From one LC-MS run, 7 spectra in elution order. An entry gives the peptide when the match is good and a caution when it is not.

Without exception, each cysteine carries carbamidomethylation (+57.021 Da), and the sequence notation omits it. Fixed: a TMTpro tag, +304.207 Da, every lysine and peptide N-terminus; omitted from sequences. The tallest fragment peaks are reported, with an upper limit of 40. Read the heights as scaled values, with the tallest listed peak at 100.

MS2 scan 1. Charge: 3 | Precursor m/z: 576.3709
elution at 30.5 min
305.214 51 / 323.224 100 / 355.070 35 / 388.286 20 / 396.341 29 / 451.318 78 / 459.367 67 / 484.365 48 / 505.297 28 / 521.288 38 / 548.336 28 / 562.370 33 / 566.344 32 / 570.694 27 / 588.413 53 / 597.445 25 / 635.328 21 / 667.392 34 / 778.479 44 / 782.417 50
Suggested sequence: not identified

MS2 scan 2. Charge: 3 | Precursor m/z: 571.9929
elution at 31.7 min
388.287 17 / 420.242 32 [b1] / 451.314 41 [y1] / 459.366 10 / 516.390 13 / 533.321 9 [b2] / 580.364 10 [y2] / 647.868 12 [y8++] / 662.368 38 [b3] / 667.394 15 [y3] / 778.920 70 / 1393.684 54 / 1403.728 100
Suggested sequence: DLEQTRSEK, fairly confident
PTMs: only the fixed ones
Calculated monoisotopic mass: 1712.9554 Da
Backbone bonds with an ion: 6 of 8
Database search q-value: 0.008
Order not fixed by the main ion series: Q4-R6

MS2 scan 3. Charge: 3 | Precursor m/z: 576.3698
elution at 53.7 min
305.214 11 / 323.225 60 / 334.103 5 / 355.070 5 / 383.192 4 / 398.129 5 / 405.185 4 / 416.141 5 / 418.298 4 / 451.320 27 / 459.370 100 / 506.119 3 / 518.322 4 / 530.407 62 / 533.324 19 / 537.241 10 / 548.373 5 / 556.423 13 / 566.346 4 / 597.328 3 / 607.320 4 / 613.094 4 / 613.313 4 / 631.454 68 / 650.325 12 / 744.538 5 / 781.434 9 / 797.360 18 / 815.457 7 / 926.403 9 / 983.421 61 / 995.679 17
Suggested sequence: unidentified

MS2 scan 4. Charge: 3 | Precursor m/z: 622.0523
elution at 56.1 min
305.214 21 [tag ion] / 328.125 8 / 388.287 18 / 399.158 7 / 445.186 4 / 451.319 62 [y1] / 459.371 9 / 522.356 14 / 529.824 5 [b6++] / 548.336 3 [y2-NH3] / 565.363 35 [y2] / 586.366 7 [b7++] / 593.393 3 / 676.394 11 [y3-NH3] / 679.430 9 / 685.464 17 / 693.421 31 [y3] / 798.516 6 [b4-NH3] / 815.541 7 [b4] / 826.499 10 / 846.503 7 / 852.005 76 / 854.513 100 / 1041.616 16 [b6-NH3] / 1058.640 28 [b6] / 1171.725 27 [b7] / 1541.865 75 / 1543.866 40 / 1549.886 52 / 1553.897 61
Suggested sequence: QRLLGWIQNK, fairly confident
PTMs: only the fixed ones
Calculated monoisotopic mass: 1863.1340 Da
Backbone bonds with an ion: 5 of 9
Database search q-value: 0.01
Order not fixed by the main ion series: Q1-L4, G5-W6

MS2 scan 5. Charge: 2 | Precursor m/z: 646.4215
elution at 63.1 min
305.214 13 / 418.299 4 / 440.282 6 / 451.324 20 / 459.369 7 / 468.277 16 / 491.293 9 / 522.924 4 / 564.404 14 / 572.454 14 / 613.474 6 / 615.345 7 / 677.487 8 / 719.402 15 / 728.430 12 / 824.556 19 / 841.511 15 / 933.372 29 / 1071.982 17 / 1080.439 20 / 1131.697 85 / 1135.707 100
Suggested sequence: unidentified

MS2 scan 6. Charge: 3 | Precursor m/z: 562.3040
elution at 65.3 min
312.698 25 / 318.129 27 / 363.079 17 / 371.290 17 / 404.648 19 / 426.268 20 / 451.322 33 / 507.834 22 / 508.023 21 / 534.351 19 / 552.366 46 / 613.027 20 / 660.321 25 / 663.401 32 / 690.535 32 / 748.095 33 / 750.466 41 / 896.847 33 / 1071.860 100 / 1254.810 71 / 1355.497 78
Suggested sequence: no confident match

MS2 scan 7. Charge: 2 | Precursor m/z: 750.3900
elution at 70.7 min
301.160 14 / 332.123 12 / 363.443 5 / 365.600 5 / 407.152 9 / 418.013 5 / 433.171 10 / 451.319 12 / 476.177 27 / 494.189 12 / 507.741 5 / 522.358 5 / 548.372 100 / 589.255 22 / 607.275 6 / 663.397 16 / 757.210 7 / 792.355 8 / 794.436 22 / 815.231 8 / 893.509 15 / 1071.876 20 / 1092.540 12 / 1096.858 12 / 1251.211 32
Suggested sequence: unknown

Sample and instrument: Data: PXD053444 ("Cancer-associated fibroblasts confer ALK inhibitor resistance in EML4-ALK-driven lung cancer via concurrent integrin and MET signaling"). The sample derives from Homo sapiens. Recorded for this sample: run type: fraction series; extract: whole proteome (no phospho-enrichment); tmt channels: vehicle (DMSO) or ALK inhibitor (AL1), monoculture or coculture with fibroblasts, 4 replicates each; fraction: 09. The sample was digested using trypsin. The peptides were measured on Q Exactive.